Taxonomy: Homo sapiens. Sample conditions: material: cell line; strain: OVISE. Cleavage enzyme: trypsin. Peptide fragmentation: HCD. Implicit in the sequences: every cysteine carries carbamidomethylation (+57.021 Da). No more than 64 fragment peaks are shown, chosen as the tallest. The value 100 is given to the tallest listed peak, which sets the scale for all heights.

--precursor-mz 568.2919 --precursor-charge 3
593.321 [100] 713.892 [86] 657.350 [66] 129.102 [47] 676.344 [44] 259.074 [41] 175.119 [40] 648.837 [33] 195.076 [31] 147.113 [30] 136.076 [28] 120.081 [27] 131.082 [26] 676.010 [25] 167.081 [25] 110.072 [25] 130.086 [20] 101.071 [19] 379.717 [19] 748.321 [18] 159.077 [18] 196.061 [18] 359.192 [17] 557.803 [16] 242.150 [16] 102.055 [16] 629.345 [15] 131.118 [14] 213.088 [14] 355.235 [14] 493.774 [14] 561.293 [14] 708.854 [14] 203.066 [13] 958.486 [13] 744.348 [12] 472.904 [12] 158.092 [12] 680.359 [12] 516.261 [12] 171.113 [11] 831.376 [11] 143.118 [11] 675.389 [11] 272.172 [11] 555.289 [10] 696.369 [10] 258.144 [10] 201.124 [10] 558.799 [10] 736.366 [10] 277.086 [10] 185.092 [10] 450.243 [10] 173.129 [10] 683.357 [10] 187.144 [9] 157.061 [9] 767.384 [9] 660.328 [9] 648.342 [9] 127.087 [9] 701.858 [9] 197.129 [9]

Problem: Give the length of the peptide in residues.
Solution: 14 residues long.

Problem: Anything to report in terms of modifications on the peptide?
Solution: Yep: oxidation on M2.

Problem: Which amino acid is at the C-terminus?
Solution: Arginine, symbol R.

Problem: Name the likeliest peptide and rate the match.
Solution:
* EM(ox)LQAQLDREAQVR (almost certain)

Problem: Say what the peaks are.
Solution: immonium Q = 101.071, a1 = 102.055, y1-NH3 = 158.092, y1 = 175.119, b2-CH4SO = 213.088, b2-H2O = 259.074, b2 = 277.086, y6++ = 379.717, y8++ = 493.774, y9++ = 557.803, y10++ = 593.321, y11-H2O++ = 648.342, y11-NH3++ = 648.837, y11++ = 657.350, y12++ = 713.892

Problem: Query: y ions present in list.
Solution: y1, y6, y8, y9, y10, y11 and y12.

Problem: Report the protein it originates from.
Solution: Stalled ribosome sensor GCN1 (GCN1, Q92616), residues 832 to 845.

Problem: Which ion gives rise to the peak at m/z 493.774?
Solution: Peak at m/z 493.774, assigned y8++: the last 8 residues (LDREAQVR), charge 2+.

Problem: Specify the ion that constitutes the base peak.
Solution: The signal at m/z 593.321 is annotated y10++: the last 10 residues (AQLDREAQVR), charge 2+.